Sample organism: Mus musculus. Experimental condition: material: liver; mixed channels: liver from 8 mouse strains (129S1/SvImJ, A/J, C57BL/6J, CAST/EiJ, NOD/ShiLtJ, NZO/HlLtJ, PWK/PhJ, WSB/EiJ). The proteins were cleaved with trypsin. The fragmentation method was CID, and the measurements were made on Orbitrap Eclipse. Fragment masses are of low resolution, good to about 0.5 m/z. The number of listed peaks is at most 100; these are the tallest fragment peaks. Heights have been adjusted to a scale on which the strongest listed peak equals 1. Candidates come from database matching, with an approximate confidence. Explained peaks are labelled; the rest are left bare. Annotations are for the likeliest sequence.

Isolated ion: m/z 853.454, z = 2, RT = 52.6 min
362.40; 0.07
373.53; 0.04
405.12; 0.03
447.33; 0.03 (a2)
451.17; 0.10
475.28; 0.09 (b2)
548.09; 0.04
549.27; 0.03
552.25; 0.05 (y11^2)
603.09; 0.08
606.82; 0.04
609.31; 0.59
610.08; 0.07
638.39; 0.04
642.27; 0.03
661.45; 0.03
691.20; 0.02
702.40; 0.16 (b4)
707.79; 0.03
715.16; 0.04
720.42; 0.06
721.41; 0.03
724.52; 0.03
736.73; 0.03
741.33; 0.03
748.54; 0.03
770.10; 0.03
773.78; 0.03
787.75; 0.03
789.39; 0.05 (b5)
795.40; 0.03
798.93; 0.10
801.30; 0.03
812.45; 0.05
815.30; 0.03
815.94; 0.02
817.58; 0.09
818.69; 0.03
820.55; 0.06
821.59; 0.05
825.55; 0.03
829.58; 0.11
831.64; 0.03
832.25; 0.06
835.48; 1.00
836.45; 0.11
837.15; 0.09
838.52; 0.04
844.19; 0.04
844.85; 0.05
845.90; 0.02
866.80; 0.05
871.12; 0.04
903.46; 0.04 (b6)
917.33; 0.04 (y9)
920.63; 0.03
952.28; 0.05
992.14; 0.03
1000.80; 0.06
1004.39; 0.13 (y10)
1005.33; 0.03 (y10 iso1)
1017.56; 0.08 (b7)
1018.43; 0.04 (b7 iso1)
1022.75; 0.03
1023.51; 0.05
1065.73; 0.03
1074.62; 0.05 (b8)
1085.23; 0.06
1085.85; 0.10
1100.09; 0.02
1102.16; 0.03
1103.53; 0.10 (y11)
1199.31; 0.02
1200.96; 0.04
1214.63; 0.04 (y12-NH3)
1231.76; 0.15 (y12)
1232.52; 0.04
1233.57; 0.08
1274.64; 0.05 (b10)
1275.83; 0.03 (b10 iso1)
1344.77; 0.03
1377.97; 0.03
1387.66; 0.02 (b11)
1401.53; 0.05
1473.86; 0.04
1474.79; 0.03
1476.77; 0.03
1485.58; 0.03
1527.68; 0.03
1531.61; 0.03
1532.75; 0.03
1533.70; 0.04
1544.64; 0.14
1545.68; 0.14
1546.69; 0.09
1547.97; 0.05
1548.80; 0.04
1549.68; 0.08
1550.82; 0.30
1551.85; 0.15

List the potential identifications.
(tmtpro)-GIQVSNNGPCLGSR
Estimated probability: 99%
Runners-up: none in contention

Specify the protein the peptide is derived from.
Long-chain-fatty-acid--CoA ligase 1 (Acsl1, P41216), residues 100 to 113.

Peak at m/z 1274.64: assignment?
The peak at m/z 1274.64 is assigned to b10, which represents the first 10 residues (GIQVSNNGPC), charge 1+.